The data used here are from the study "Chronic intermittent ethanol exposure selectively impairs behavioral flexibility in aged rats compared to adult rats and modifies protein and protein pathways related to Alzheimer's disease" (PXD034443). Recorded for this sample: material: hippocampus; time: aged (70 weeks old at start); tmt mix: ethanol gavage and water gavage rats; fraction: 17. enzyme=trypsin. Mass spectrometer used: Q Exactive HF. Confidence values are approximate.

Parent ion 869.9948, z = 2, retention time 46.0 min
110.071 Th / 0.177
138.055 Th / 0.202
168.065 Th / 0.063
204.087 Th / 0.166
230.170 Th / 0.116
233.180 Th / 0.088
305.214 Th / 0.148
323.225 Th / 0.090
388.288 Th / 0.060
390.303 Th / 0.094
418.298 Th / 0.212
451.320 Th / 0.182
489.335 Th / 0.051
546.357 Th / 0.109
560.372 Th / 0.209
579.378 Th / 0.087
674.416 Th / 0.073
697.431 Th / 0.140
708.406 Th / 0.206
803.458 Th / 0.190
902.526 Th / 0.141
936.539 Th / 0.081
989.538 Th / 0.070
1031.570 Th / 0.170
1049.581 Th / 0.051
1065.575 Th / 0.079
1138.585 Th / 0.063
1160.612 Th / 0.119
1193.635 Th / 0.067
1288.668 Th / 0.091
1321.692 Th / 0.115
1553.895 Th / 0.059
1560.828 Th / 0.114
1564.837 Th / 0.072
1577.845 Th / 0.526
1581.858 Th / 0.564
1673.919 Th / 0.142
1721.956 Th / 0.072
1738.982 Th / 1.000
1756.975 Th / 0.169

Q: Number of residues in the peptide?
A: It has 9 residues.

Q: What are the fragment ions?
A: 451.320 (y1 +K[+304.2071]), 579.378 (y2 +Q), 936.539 (y5 +VEE), 1065.575 (y6 +E), 1193.635 (y7 +Q), 1321.692 (y8 +Q), 418.298 (b1 +[+304.2071]-I), 546.357 (b2 +Q), 674.416 (b3 +Q), 803.458 (b4 +E), 902.526 (b5 +V), 1031.570 (b6 +E), 1160.612 (b7 +E), 1288.668 (b8 +Q), 390.303 (a1), 1738.982 (precursor), 305.214 (tag ion)

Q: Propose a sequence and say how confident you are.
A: [+304.2071]-IQQEVEEQK[+304.2071] - firm, 99%

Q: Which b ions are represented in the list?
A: b1, b2, b3, b4, b5, b6, b7 and b8.

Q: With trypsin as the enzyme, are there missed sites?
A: The peptide contains none.